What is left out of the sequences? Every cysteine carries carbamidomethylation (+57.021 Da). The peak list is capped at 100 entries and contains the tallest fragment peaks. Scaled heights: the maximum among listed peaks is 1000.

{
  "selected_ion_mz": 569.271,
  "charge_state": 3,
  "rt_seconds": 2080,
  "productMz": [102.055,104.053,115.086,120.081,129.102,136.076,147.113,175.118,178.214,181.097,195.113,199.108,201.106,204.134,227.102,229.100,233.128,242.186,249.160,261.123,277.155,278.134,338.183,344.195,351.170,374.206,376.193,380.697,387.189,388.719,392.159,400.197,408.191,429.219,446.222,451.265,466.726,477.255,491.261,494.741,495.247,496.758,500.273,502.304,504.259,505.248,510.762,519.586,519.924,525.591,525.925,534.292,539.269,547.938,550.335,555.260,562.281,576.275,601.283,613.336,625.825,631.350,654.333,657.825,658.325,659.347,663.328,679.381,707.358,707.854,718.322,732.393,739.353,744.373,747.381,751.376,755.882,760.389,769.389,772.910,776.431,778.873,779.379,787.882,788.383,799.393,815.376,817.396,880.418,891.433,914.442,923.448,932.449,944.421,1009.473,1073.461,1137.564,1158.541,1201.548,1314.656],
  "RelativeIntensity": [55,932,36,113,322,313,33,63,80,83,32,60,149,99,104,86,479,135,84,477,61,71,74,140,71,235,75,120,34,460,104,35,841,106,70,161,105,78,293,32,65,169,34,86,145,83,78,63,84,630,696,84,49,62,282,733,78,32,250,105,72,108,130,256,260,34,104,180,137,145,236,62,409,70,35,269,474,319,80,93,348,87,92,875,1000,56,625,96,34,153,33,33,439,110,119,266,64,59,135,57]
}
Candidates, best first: {"MPYLKEEPYFGM(+15.99)GK": "99%"}
Modifications: oxidation on M12; Formula: C79H116N16O22S2; Monoisotopic mass: 1704.7892 Da; Share of listed intensity explained: 70%; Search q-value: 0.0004; Precursor neutral mass: 1704.791 Da
Peak annotations:
102.055	E immonium
104.053	M immonium
120.081	F immonium
129.102	y1-H2O
136.076	Y immonium
147.113	y1
201.106	a2
204.134	y2
229.100	b2
278.134	y5(2+)
344.195	y4-CH4SO
351.170	y3
374.206	internal PYL
387.189	internal KEE
392.159	b3
408.191	y4
446.222	b7(2+)
477.255	a4
491.261	y5-CH4SO
494.741	b8(2+)
500.273	internal LKEE
502.304	internal PYLK
505.248	b4
525.591	y13(3+)
525.925	y13(3+) iso1
534.292	internal YLKE
547.938	precursor-CH4SO(3+)
555.260	y5
576.275	b9(2+)
601.283	y10(2+)
625.825	y11-CH4SO(2+)
631.350	internal PYLKE
654.333	y6-CH4SO
657.825	y11(2+)
658.325	y11(2+) iso1
707.358	y12-CH4SO(2+)
707.854	y12-CH4SO(2+) iso1
718.322	y6
739.353	y12(2+)
744.373	b6-H2O
751.376	y7-CH4SO
755.882	y13-CH4SO(2+)
760.389	internal PYLKEE
778.873	y13-H2O(2+)
779.379	y13-H2O(2+) iso1
787.882	y13(2+)
788.383	y13(2+) iso1
815.376	y7
880.418	y8-CH4SO
891.433	b7
944.421	y8
1009.473	y9-CH4SO
1073.461	y9
1137.564	y10-CH4SO
1201.548	y10
1314.656	y11
Likely also present: YPRLEGTDPEVLYR, 3+, precursor 569.96. Ions: y1 175.118, b2 261.123, y2 338.183, y3 451.265, y4 550.335, b5 659.347, y5 679.381, y6 776.431, b8 932.449, b10 1158.541

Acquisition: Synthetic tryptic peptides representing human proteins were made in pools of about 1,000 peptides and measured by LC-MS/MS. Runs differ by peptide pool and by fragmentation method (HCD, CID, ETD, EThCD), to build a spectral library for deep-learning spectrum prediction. Experimental condition: run type: standard; material: synthetic tryptic peptide pool. These are HCD spectra acquired on Orbitrap Fusion ETD. These are synthetic peptides, not a digest.